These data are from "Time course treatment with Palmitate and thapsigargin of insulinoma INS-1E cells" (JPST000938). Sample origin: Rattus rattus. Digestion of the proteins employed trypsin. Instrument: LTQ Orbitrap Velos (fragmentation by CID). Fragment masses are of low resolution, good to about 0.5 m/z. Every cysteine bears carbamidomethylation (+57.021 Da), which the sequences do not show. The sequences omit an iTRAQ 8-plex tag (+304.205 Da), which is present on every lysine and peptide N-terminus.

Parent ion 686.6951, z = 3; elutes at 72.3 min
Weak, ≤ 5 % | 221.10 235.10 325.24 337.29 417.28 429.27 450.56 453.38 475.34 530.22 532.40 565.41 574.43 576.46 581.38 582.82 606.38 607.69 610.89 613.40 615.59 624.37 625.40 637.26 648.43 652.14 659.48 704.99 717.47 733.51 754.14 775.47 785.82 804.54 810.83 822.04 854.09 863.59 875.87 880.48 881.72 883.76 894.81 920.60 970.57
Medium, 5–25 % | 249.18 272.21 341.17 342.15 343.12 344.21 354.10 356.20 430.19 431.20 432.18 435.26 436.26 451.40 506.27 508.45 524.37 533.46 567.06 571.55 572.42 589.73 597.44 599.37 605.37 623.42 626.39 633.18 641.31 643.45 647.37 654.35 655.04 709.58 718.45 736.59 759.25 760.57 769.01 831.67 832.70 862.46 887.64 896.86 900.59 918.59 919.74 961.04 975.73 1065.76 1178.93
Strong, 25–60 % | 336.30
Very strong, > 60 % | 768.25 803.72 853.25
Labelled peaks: y3-H2O (336.30), y3 (354.10), y4-H2O (435.26), y4-H2O 13C (436.26), y4 (453.38), y5-H2O (506.27), y5 (524.37), b2 (533.46), b8++ (589.73), y6-H2O (605.37), y6-H2O 13C (606.38), y6 (623.42), y6 13C (624.37), b3 (647.37), b3 13C (648.43), b9++ (654.35), b11-H2O++ (759.25), b4 (760.57), b11++ (768.25), b12++ (803.72), b5 (831.67), b5 13C (832.70), b13++ (853.25), y8-H2O (862.46), y8-H2O 13C (863.59), y8 (880.48), b14++ (896.86), b6-H2O (900.59), b6 (918.59), b6 13C (919.74), b7 (1065.76)
Candidate peptides:
1) DINLASFIEQVAVSM(+15.99)T 99%
Modified residues: oxidation on M15 | Elemental formula: C83[13C]7H148N21[15N]O30S | Share of listed intensity explained: 58% | Cleavages seen: 13 of 15 | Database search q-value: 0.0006 | Protein match: Pterin-4-alpha-carbinolamine dehydratase (Pcbd1, P61459)